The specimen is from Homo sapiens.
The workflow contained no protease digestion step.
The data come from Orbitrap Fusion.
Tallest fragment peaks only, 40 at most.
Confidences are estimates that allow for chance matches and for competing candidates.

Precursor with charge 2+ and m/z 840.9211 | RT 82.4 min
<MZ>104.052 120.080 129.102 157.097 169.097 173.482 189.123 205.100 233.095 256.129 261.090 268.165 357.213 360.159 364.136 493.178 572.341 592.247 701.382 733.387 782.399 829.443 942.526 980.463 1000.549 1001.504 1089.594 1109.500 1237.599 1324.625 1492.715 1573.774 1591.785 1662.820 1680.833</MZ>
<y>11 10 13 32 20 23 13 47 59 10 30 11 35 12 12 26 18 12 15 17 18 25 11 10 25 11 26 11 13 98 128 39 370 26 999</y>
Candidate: TMMEVFLQEKSPAVA
Confidence in the match: firm, 99%
PTMs: none; Calculated mass: 1679.8263 Da; Bonds covered: 12 of 14; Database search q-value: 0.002; Organism: Homo sapiens
Interpreted peaks: 189.123 y(2); 357.213 y(4); 572.341 y(6); 701.382 y(7); 829.443 y(8); 942.526 y(9); 1089.594 y(10); 233.095 b(2); 364.136 b(3); 493.178 b(4); 592.247 b(5); 980.463 b(8); 1109.500 b(9); 1237.599 b(10); 1324.625 b(11); 1492.715 b(13); 1591.785 b(14); 1573.774 b(14)-H2O; 205.100 a(2); 1680.833 parent; 169.097 internal PA; 256.129 internal SPA; 261.090 internal ME; 268.165 internal PAV; 360.159 internal MEV; 104.052 imm. M; 120.080 imm. F